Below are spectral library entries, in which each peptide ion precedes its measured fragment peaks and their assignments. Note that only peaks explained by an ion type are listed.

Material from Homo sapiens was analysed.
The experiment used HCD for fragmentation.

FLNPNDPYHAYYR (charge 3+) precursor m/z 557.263
120.081 1.00 imm. F
136.075 0.59 imm. Y
175.119 0.12 y1
207.112 0.21 internal AY-CO
212.102 0.10 internal NP
233.164 0.51 a2
235.107 0.16 internal AY
261.159 0.18 b2
327.129 0.16 internal PND
338.180 0.05 y2
355.173 0.07 y5++
485.231 0.17 y7++
501.244 0.08 y3
542.748 0.05 y8++
572.279 0.14 y4
599.763 0.09 y9++
639.780 0.05 y10-NH3++
648.294 0.33 y10++
696.801 0.10 y11-NH3++
705.319 0.06 y11++
705.818 0.07 y11++ isotope
709.340 0.17 y5
969.455 0.36 y7
1084.481 0.09 y8
1198.526 0.06 y9
1199.523 0.07 y9 isotope
ID confidence: 99%

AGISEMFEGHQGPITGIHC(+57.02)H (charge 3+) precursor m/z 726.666
155.081 0.10 internal GP
156.076 0.23 y1
195.088 0.10 internal GH
201.123 0.13 internal IS
217.081 0.18 internal SE
240.133 0.13 internal GIS-H2O
242.149 0.29 b3
258.144 0.15 internal GIS
298.096 0.37 y2-H2O
311.171 0.10 b4-H2O
316.106 0.41 y2
329.181 0.12 b4
348.121 0.09 internal SEM
440.212 0.09 b5-H2O
453.164 0.35 y3
623.272 0.24 y5
657.309 0.15 y12++
657.811 0.15 y12++ isotope
721.828 0.15 y13++
724.318 0.32 y6
795.367 0.38 y14++
860.885 0.41 y15++
916.402 0.11 y16-H2O++
925.401 0.18 y16++
925.910 0.27 y16++ isotope
934.453 0.24 y8
959.911 0.10 y17-H2O++
968.923 0.70 y17++
969.423 1.00 y17++ isotope
991.474 0.51 y9
1119.532 0.13 y10
ID confidence: 99%

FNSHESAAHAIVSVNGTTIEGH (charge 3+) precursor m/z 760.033
213.098 0.21 y2
262.117 0.09 b2
324.129 0.07 y3-H2O
342.139 0.18 y3
455.220 0.04 y4
482.701 0.03 b9-NH3++
491.212 0.66 b9++
517.724 0.03 b10-H2O++
526.730 1.00 b10++
556.268 0.09 y5
583.272 0.41 b11++
615.250 0.03 b5
632.805 0.19 b12++
657.314 0.08 y6
667.314 0.17 b13-H2O++
667.820 0.18 b13-H2O++ isotope
676.320 0.04 b13++
714.340 0.15 y7
716.844 0.03 b14-H2O++
754.362 0.03 precursor-NH3+++
810.372 0.03 y8-H2O
828.380 0.23 y8
844.358 0.26 b8
903.432 0.03 b18-H2O++
927.448 0.08 y9
981.410 0.03 b9
996.475 0.08 y10-H2O
997.461 0.04 y10-NH3
1014.480 0.33 y10
1052.459 0.03 b10
1053.456 0.04 b10 isotope
1095.529 0.03 y11-H2O
1113.555 0.26 y11
1209.615 0.04 y12-NH3
1226.629 0.10 y12
1264.604 0.03 b12
1297.681 0.04 y13
ID confidence: 99%